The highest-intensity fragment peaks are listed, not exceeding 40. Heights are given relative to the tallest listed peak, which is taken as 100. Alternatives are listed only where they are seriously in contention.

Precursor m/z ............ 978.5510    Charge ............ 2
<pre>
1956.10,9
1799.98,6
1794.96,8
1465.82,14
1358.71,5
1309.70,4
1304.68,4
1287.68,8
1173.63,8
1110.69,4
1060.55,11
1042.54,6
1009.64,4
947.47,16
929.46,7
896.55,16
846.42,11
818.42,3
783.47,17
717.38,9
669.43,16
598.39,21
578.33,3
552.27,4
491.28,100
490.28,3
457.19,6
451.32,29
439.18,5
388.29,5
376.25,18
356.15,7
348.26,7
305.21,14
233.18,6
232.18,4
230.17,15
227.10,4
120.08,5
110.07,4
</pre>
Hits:
- [TMTpro]-ADPEETILNAFK[TMTpro], 99%
Modifications: a TMTpro tag on the N-terminus and a TMTpro tag on K12; Monoisotopic mass: 1955.0861 Da; Precursor mass error: +0.7 ppm; Share of listed intensity explained: 84%; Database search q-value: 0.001; Source protein: Myosin regulatory light chain 2, ventricular/cardiac muscle isoform (MYL2, P10916); Protein's organism: Homo sapiens; Order not fixed by the main ion series: P3-E4
Fragment matches: imm(F) (120.08); int PE (227.10); intact tag (305.21); a1 (348.26); int PEE (356.15); b1 (376.25); y1 (451.32); int PEET (457.19); b2 (491.28); y2 (598.39); y3 (669.43); b4 (717.38); y4 (783.47); a5 (818.42); b5 (846.42); y5 (896.55); b6-18 (929.46); b6 (947.47); y6 (1009.64); b7-18 (1042.54); b7 (1060.55); y7 (1110.69); b8 (1173.63); b9 (1287.68); b10 (1358.71); y10 (1465.82); p (1956.10)

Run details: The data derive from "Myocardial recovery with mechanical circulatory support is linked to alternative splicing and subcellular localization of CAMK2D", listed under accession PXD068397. Source organism: Homo sapiens. Digestion protease: trypsin. Mass spectrometer: Q Exactive HF-X. Multiply charged fragments may be listed at their singly charged m/z, since the data were charge-deconvoluted.